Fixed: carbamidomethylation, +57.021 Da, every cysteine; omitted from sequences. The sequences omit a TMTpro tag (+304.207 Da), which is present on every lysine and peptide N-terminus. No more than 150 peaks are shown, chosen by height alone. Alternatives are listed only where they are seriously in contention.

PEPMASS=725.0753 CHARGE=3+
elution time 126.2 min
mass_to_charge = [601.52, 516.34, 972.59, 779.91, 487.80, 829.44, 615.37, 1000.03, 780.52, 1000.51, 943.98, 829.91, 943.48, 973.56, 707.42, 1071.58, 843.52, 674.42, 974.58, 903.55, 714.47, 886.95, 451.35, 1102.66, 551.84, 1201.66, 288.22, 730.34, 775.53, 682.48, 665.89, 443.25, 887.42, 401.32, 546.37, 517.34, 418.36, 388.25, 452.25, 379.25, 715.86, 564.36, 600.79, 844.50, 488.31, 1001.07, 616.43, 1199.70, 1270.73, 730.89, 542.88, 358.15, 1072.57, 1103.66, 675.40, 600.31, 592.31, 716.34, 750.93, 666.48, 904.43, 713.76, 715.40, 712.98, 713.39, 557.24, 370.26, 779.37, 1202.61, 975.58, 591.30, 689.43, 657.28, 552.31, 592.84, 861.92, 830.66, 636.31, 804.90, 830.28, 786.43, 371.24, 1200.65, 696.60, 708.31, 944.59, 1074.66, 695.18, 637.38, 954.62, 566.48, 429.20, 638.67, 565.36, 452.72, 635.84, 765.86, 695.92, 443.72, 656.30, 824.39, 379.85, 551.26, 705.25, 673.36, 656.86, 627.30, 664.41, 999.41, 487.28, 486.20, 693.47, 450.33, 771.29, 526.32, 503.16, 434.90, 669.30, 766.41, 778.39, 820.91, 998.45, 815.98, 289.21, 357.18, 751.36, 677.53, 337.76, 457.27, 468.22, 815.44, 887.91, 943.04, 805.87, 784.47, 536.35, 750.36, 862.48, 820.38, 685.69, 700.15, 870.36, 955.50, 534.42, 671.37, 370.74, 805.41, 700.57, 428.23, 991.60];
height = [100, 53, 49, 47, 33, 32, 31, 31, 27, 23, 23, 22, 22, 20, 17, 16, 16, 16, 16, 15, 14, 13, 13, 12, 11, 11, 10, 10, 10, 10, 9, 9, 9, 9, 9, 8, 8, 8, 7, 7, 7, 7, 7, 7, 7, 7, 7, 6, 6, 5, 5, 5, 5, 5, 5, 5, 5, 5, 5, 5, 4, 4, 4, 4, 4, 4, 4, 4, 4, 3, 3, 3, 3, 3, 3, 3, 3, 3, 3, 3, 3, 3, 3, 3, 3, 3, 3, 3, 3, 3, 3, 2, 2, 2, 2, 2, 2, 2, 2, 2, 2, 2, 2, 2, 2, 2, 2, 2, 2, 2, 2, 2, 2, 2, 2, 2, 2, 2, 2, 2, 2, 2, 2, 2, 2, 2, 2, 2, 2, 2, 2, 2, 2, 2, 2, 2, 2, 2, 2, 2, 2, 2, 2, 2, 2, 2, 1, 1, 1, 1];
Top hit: LQQTQAQVEEVVDIIR 0.99
Mods: only the fixed ones; Chemical formula: C88[13C]7H162N24[15N]2O31; Explained intensity: 60%; Bonds covered: 15 of 15; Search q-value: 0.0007; Protein match: Vesicle-associated membrane protein 1 (VAMP1, P23763); Residues: 34-49; Residues the ladder does not order: none
Identified fragments: 288.22: y2; 401.32: y3; 418.36: b1; 487.80: b6^2; 516.34: y4; 517.34: y4 M+1; 546.37: b2; 551.84: b7^2; 600.31: y10^2; 601.52: b8^2; 615.37: y5; 616.43: y5 M+1; 635.84: y11^2; 665.89: b9^2; 674.42: b3; 675.40: b3 M+1; 714.47: y6; 715.40: y6 M+1; 730.34: b10^2; 775.53: b4; 779.91: b11^2; 829.44: b12^2; 843.52: y7; 844.50: y7 M+1; 886.95: b13^2; 903.55: b5; 904.43: b5 M+1; 943.98: b14^2; 972.59: y8; 973.56: y8 M+1; 1000.03: b15^2; 1071.58: y9; 1072.57: y9 M+1; 1102.66: b7; 1103.66: b7 M+1; 1199.70: y10; 1200.65: y10 M+1; 1201.66: b8; 1202.61: b8 M+1; 1270.73: y11

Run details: Taxon: Homo sapiens. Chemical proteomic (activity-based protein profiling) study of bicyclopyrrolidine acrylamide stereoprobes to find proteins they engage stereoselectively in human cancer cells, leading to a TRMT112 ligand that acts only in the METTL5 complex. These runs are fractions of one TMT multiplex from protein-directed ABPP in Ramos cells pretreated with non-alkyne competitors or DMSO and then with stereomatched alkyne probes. Recorded for this sample: strain: Ramos; material: cells; extract: streptavidin enrichment of probe-labelled proteins (protein-directed ABPP); method: TMT multiplex, MS3, Orbitrap; multiplexed conditions: DMSO or competitors FWG-1A, FWG-1B, FWG-2A, FWG-2B (50 µM, 3 h) followed by alkyne probes FWG-3A, FWG-3B, FWG-4A, FWG-4B (10 µM, 1 h); fraction: 06. Protein digestion was performed with trypsin. Peptide fragmentation: CID. Fragment tolerance: 0.5 m/z.